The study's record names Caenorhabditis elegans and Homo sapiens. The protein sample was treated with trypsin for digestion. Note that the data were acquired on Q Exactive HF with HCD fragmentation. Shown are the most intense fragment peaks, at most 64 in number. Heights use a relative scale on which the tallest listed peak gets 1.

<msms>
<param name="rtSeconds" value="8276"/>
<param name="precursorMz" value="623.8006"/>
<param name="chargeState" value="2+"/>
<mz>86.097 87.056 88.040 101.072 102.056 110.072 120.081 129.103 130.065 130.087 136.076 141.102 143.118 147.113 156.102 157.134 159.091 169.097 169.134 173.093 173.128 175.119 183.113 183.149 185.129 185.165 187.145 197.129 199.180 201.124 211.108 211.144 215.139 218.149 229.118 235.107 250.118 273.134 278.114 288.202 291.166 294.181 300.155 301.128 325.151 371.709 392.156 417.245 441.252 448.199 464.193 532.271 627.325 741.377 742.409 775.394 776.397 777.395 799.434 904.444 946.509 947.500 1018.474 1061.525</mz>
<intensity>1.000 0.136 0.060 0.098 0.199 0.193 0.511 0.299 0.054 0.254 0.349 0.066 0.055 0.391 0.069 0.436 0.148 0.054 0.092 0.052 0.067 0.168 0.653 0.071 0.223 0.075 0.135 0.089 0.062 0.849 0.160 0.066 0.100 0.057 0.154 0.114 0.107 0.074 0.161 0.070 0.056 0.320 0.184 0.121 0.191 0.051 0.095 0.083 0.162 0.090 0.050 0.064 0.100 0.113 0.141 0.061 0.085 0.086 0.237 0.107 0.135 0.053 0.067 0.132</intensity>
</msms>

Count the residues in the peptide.
9 residues long.

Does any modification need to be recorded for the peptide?
None.

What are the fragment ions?
147.113 -> y1 +K, 294.181 -> y2 +F, 441.252 -> y3 +F, 627.325 -> y4 +W, 741.377 -> y5 +N, 904.444 -> y6 +Y, 1018.474 -> y7 +N, 229.118 -> b2 +EV, 129.103 -> y1-H2O, 130.087 -> y1-NH3, 211.108 -> b2-H2O, 325.151 -> b3-H2O, 102.056 -> a1, 201.124 -> a2, 392.156 -> NYN internal, 448.199 -> NWF internal, 464.193 -> YNW internal, 87.056 -> immonium N, 120.081 -> immonium F, 136.076 -> immonium Y, 159.091 -> immonium W

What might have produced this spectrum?
EVNYNWFFK - 99%

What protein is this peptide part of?
Delta(12) fatty acid desaturase fat-2 (fat-2, G5EGA5, Caenorhabditis elegans), residues 334 to 342.

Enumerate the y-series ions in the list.
y1, y2, y3, y4, y5, y6 and y7.

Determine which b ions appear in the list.
b2.

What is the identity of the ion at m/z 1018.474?
m/z 1018.474 is assigned as y7, that is, the last 7 residues (NYNWFFK), charge 1+.